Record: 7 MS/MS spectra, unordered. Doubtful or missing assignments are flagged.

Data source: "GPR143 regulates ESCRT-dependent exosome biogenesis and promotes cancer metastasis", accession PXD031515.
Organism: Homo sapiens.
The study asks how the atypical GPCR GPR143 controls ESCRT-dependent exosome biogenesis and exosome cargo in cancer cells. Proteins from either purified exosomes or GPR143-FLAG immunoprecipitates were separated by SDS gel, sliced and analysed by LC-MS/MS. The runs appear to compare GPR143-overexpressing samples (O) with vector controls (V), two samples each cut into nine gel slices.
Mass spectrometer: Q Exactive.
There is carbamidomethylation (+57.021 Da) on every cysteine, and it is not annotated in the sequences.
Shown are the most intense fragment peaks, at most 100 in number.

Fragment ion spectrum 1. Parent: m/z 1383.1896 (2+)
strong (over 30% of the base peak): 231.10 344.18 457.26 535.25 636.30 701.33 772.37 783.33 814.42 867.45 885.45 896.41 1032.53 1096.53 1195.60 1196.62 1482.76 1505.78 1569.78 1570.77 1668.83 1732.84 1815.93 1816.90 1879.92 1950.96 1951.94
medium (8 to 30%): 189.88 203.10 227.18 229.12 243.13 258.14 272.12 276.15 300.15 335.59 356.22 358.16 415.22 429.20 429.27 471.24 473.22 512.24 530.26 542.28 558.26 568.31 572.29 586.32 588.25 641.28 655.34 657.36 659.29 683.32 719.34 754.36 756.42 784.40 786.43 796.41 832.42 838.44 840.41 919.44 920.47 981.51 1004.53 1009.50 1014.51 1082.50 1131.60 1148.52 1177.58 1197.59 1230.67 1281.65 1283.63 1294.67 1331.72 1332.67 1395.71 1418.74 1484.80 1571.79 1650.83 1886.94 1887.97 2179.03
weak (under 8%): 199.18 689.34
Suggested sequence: TEIIEDLAFYSSTVVSLLM(ox)TCVEK via the M+1 peak
Match probability: 99%
Matched intensity: 82% | Protein match: Transportin-3 (TNPO3, Q9Y5L0) | Residues: 167-190 | Taxon: Homo sapiens
Fragment assignments: [(1569.78, "b14+"), (1732.84, "y15+"), (1096.53, "y9+"), (1879.92, "y16+"), (1195.60, "b10+"), (344.18, "b3+"), (1032.53, "b9+"), (885.45, "b8+"), (1570.77, "b14+ M+1"), (231.10, "b2+"), (701.33, "b6+"), (1482.76, "y13+"), (783.33, "y6+"), (1668.83, "b15+"), (636.30, "y5+"), (1950.96, "y17+"), (1815.93, "y16-CH4SO+"), (1196.62, "b10+ M+1"), (896.41, "y7+"), (457.26, "b4+"), (867.45, "b8-H2O+"), (814.42, "b7+"), (1505.78, "y14-CH4SO+"), (535.25, "y4+"), (1951.94, "y17+ M+1"), (1131.60, "y10-CH4SO+"), (1294.67, "y11+"), (471.24, "IIED internal"), (683.32, "b6-H2O+"), (1009.50, "y8+"), (832.42, "y7-CH4SO+"), (1395.71, "y12+"), (719.34, "y6-CH4SO+"), (1887.97, "y17-CH4SO+ M+1"), (1571.79, "b14+ M+2"), (796.41, "b7-H2O+"), (358.16, "IED internal"), (356.22, "EII internal"), (1418.74, "y13-CH4SO+"), (1886.94, "y17-CH4SO+"), (429.20, "EDLA internal"), (1014.51, "b9-H2O+"), (2179.03, "y19+"), (1650.83, "b15-H2O+"), (227.18, "II internal"), (1177.58, "b10-H2O+"), (786.43, "a7+"), (1331.72, "y12-CH4SO+"), (243.13, "EI internal"), (429.27, "a4+"), (586.32, "b5+"), (203.10, "a2+"), (1230.67, "y11-CH4SO+"), (229.12, "DL internal"), (258.14, "y2-H2O+"), (1004.53, "a9+"), (568.31, "b5-H2O+"), (276.15, "y2+"), (300.15, "DLA internal"), (689.34, "y12-H2O++"), (199.18, "II-CO internal")]

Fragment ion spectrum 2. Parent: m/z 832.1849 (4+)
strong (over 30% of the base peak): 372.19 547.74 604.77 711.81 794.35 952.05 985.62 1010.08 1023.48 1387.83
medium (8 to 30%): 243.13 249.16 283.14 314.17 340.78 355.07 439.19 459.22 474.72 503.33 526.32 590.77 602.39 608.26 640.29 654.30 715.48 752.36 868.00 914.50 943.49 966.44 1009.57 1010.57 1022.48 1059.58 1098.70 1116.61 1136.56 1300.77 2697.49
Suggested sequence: M(ox)SHHVWTAQNVDPASFLSTTLGNVLVTVKR via the M+1 peak
Match probability: 99%
Matched intensity: 60% | Protein match: Exocyst complex component 1 (EXOC1, Q9NV70) | Residues: 616-645 | Taxon: Homo sapiens
Fragment assignments: [(952.05, "y18++"), (604.77, "b10++"), (985.62, "y9+"), (547.74, "b9++"), (711.81, "b12++"), (1010.08, "y19++ M+1"), (794.35, "b6+"), (1387.83, "y13+"), (966.44, "b8+"), (1010.57, "y19++ M+2"), (654.30, "b11++"), (715.48, "y6+"), (503.33, "y4+"), (868.00, "y16++"), (602.39, "y5+"), (439.19, "b7-H2O++"), (1098.70, "y10+"), (608.26, "b5+"), (1009.57, "y19++"), (474.72, "b8-H2O++")]

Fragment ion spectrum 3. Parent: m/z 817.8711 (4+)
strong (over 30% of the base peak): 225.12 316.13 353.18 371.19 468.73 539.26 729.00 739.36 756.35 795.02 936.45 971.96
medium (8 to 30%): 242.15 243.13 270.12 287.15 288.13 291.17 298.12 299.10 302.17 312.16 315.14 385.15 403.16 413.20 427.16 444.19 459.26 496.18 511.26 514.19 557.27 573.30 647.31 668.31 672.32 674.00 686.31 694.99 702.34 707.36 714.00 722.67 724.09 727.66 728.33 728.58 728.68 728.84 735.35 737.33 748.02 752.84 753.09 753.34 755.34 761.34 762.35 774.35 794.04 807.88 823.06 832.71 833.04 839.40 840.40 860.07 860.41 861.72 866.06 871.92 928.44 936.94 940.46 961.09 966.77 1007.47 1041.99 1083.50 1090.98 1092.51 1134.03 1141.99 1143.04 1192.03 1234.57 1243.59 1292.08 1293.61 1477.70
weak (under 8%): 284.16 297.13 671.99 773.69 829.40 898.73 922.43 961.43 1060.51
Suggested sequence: EIQWESLTTS(ph)AAEGAHPSPLM(ox)PHENPASGK
Match probability: 85%
Could also be: EIQWESLTT(ph)SAAEGAHPSPLM(ox)PHENPASGK [10%]
Same sequence; the site is what is uncertain.
Matched intensity: 62% | Protein match: G-protein coupled receptor 143 (GPR143, P51810) | Residues: 326-355 | Taxon: Homo sapiens
Fragment assignments (top candidate): [(353.18, "b3-H2O+"), (371.19, "b3+"), (936.45, "y9+"), (739.36, "y14++"), (225.12, "b2-H2O+"), (795.02, "y23+++"), (316.13, "WE internal"), (539.26, "b4-H2O+"), (971.96, "y19++"), (468.73, "y9++"), (298.12, "WE-H2O internal"), (871.92, "y17++"), (459.26, "y5+"), (1092.51, "y22-H3PO4++"), (1007.47, "y20++"), (807.88, "y15++"), (315.14, "QW internal"), (1477.70, "y14+"), (647.31, "y12++"), (403.16, "WES internal"), (242.15, "IQ internal"), (1041.99, "y21-H3PO4++"), (287.15, "y6++"), (861.72, "y25+++"), (833.04, "y24+++ M+1"), (243.13, "b2+"), (291.17, "y3+"), (672.32, "y20+++ M+1"), (1143.04, "y23-H3PO4++"), (1192.03, "y23++"), (302.17, "SLT internal"), (557.27, "b4+"), (573.30, "y6+"), (444.19, "QWE internal"), (707.36, "y14-CH4SO++"), (702.34, "y7+"), (1293.61, "y12+"), (1090.98, "y21++"), (385.15, "WES-H2O internal"), (686.31, "b5+"), (761.34, "y22+++"), (288.13, "WE-CO internal"), (832.71, "y24+++"), (727.66, "y21+++"), (668.31, "b5-H2O+"), (966.77, "y27+++"), (1292.08, "y25++"), (839.40, "y8+"), (755.34, "b6-H2O+"), (284.16, "SLT-H2O internal"), (671.99, "y20+++")]

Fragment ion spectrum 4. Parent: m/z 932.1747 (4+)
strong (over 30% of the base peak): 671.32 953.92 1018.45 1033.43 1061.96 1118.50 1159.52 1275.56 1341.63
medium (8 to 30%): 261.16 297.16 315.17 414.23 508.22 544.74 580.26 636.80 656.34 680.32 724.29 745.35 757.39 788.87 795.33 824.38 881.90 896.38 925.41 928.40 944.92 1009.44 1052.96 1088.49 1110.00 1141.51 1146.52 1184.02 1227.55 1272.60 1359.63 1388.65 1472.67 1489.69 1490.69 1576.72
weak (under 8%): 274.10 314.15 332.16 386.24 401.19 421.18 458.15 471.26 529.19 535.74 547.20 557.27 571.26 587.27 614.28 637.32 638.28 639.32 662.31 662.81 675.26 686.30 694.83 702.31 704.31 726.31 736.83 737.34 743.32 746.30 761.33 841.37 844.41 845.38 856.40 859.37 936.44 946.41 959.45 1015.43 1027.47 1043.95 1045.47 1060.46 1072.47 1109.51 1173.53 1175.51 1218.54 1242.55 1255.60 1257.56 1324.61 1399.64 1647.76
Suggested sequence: VSQVGGQTSDEALSMLSEGSDASTIEIHTASESCNK
Match probability: 99%
Matched intensity: 79% | Protein match: G-protein coupled receptor 143 (GPR143, P51810) | Residues: 356-391 | Taxon: Homo sapiens
Fragment assignments: [(1061.96, "y20++"), (953.92, "y18++"), (1033.43, "y9+"), (1341.63, "b14-H2O+"), (1159.52, "b12+"), (1018.45, "y19++"), (1118.50, "y21++"), (1275.56, "y11+"), (896.38, "y8+"), (315.17, "b3+"), (414.23, "b4+"), (824.38, "y15++"), (925.41, "y17++"), (1146.52, "y10+"), (795.33, "y7+"), (1088.49, "b11+"), (508.22, "y4+"), (1227.55, "y23++"), (881.90, "y16++"), (1052.96, "y20-H2O++"), (788.87, "y14++"), (297.16, "b3-H2O+"), (724.29, "y6+"), (1490.69, "b15+"), (656.34, "b7+"), (1359.63, "b14+"), (1009.44, "y19-H2O++"), (1184.02, "y22++"), (1272.60, "b13+"), (1110.00, "y21-NH3++"), (1489.69, "y13+"), (1388.65, "y12+"), (1141.51, "b12-H2O+"), (944.92, "y18-H2O++"), (1576.72, "y14+"), (757.39, "b8+"), (745.35, "y13++"), (1472.67, "b15-H2O+"), (261.16, "y2+"), (737.34, "y13-NH3++ M+1"), (386.24, "a4+"), (959.45, "b10+"), (736.83, "y13-NH3++"), (1109.51, "y21-H2O++"), (332.16, "LSM internal"), (421.18, "y3+"), (471.26, "b5+"), (1218.54, "y23-H2O++"), (314.15, "LSM-H2O internal"), (638.28, "y11++"), (1647.76, "y15+"), (1175.51, "y22-NH3++"), (694.83, "y12++"), (274.10, "SEG internal"), (844.41, "b9+"), (1015.43, "y9-H2O+"), (856.40, "y24+++"), (1257.56, "y11-H2O+"), (1242.55, "parent+++")]

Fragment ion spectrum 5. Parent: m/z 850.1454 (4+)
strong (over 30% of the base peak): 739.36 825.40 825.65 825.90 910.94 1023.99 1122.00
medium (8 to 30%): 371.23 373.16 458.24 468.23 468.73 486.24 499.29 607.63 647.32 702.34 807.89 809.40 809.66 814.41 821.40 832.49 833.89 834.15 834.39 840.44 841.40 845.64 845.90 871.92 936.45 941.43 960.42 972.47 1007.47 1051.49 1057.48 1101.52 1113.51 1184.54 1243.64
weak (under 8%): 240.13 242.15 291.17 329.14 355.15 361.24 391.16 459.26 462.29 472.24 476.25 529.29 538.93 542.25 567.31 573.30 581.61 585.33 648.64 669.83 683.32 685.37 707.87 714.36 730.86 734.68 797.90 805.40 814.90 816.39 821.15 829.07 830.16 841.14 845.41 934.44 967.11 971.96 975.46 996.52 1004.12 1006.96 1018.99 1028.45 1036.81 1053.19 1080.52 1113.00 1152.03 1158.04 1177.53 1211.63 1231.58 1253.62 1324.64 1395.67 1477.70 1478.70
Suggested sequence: unknown

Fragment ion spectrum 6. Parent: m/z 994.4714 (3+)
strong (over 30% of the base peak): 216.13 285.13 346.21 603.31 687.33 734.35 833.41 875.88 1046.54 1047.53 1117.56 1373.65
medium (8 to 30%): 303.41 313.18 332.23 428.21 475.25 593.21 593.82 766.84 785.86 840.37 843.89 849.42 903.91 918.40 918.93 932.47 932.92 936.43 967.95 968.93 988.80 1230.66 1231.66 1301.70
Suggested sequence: SKPDKDLLM(ox)EEDDM(ox)ALANVVMQEAQK via the M+1 peak
Match probability: 99%
Matched intensity: 65% | Protein match: Condensin-2 complex subunit D3 (NCAPD3, P42695) | Residues: 1161-1186 | Taxon: Homo sapiens
Fragment assignments: [(833.41, "y7+"), (1117.56, "y10+"), (734.35, "y6+"), (1047.53, "y9+ M+1"), (1046.54, "y9+"), (216.13, "b2+"), (346.21, "y3+"), (875.88, "b15++"), (603.31, "y5+"), (932.47, "y8+"), (968.93, "y17++"), (967.95, "b17++"), (475.25, "y4+"), (1231.66, "y11+ M+1"), (840.37, "b14++"), (766.84, "b13++"), (1301.70, "y12+"), (1230.66, "y11+"), (428.21, "b4+"), (313.18, "b3+")]

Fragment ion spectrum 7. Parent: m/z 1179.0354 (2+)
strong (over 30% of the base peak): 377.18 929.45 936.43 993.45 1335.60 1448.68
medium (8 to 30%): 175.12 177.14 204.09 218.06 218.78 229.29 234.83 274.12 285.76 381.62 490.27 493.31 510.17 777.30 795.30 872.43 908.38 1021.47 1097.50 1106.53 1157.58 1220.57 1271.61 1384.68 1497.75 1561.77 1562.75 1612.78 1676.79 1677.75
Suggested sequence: GCFSDLDLIDNLGPAM(ox)MLSDR via the M+1 peak
Match probability: 50%
Could also be: GCFSDLDLIDNLGPAMM(ox)LSDR via the M+1 peak [45%]
Same sequence; the site is what is uncertain.
Protein match: Nuclear pore complex protein Nup85 (NUP85, Q9BW27) | Residues: 514-534 | Taxon: Homo sapiens
Fragment assignments (top candidate): [(993.45, "y9+"), (1335.60, "y12+"), (929.45, "y9-CH4SO+"), (1448.68, "y13+"), (936.43, "y8+"), (377.18, "y3+"), (1271.61, "y12-CH4SO+"), (218.06, "b2+"), (1220.57, "y11+"), (872.43, "y8-CH4SO+"), (1106.53, "y10+"), (490.27, "y4+"), (1561.77, "y14+"), (175.12, "y1+"), (1676.79, "y15+"), (1384.68, "y13-CH4SO+"), (1612.78, "y15-CH4SO+"), (1021.47, "b9+"), (908.38, "b8+"), (795.30, "b7+")]